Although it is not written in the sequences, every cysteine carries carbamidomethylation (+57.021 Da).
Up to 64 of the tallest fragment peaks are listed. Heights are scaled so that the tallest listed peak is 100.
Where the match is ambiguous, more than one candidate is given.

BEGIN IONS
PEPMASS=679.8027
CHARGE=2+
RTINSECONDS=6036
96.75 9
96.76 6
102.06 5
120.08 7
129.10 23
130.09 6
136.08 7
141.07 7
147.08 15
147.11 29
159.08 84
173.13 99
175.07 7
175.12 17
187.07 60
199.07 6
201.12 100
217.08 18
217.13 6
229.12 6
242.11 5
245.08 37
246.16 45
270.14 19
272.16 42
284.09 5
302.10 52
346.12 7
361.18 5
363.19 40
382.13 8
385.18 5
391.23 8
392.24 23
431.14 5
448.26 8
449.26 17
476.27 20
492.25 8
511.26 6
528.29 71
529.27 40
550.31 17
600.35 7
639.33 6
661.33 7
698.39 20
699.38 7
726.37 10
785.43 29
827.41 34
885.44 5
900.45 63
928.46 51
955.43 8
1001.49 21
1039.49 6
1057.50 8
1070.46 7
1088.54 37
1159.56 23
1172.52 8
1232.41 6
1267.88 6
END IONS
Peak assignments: 147.11 y1, 363.19 y3, 476.27 y4, 639.33 y5, 726.37 y6, 827.41 y7, 928.46 y8, 1057.50 y9, 1172.52 y10, 187.07 b2, 302.10 b3, 431.14 b4, 129.10 y1-H2O, 130.09 y1-NH3, 1039.49 y9-H2O, 284.09 b3-H2O, 159.08 a2, 346.12 int. DET, 102.06 imm. E, 136.08 imm. Y
Top hit: DADETTSYISEK
Assignment confidence: high, 99%
Not ruled out: none in contention
Modifications: none
Monoisotopic mass: 1357.5885 Da
Error: +1.7 ppm
Explained intensity: 34%
Precursor neutral mass: 1357.591 Da

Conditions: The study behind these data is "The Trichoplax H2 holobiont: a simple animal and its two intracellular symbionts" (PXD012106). Origin (species): Trichoplax sp. H2. Experimental condition: material: whole animals. The proteins underwent trypsin digestion. Fragmentation was carried out by HCD, with Q Exactive as the instrument.